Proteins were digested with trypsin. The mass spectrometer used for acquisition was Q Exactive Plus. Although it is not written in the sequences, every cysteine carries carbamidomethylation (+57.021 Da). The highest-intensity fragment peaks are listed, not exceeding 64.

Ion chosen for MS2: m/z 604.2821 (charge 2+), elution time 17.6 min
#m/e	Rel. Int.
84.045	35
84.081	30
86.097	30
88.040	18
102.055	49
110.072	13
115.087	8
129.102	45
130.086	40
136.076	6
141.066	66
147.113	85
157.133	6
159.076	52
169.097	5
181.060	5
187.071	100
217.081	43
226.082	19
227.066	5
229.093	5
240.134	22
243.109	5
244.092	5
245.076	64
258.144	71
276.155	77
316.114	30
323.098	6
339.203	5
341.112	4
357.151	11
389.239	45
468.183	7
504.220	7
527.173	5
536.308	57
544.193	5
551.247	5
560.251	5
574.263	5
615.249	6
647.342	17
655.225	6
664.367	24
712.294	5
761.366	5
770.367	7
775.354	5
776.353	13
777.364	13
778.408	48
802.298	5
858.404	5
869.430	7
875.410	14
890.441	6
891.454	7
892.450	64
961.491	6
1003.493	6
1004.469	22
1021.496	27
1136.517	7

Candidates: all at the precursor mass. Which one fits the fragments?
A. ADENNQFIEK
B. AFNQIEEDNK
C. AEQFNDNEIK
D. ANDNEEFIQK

A - ADENNQFIEK.

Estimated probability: 0.99
Fragment matches: imm(E-H2O) (84.045), imm(K-NH3) (84.081), imm(L/I) (86.097), imm(D) (88.040), imm(E) (102.055), y1-H2O (129.102), y1-NH3 (130.086), y1 (147.113), a2 (159.076), b2 (187.071), int(DE-CO) (217.081), int(EN-H2O) (226.082), int(DE-H2O) (227.066), int(NN) (229.093), int(NQ) (243.109), int(EN) (244.092), int(DE) (245.076), y2-H2O (258.144), y2 (276.155), b3 (316.114), int(NNQ) (357.151), y3 (389.239), int(NNQF) (504.220), b5-NH3 (527.173), y4 (536.308), y9-NH3 2+ (560.251), y5-NH3 (647.342), b6-NH3 (655.225), y5 (664.367), y6 (778.408), b7-NH3 (802.298), y7 (892.450), y8-H2O (1003.493), y8-NH3 (1004.469), y8 (1021.496), y9 (1136.517)